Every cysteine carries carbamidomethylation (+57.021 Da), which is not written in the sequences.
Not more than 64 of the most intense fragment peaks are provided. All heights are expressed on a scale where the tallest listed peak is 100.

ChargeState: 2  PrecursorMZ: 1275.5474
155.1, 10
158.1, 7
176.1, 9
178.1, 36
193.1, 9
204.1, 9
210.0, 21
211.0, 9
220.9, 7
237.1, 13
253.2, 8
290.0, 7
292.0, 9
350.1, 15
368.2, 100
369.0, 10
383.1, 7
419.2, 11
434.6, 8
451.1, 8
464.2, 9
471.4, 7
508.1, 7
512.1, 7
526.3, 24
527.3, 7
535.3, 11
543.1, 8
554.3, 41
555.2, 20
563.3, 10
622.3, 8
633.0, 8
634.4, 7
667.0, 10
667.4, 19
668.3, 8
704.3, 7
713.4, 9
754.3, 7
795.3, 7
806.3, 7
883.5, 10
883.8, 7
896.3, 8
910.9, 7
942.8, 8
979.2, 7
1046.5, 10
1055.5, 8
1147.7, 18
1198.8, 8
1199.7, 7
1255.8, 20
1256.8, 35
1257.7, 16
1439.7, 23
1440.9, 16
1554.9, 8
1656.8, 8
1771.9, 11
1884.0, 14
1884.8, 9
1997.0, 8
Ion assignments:
158.1	y1-NH3
350.1	b3-H2O
368.2	b3
369.0	b3 M+1
526.3	a4
554.3	b4
555.2	b4 M+1
667.4	b5
668.3	b5 M+1
713.4	y5
795.3	y6-NH3
883.5	y7
942.8	y15^2+
1046.5	y8
1147.7	y9
1439.7	y11
1440.9	y11 M+1
1554.9	y12
1884.0	y15
1884.8	y15 M+1
1997.0	y16
First choice: DDHWIIDTDYETYAVQYSCR
Match confidence: 0.90
Could also be: nothing close
PTMs: only the fixed ones
Molecular formula: C112H156N28O39S
Calculated mass: 2549.0805 Da
Mass error: -0.1 ppm
Matched intensity: 46%
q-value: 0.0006

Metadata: Enzyme: trypsin. The method of fragmentation was HCD. Fragment masses are of low resolution, good to about 0.5 m/z.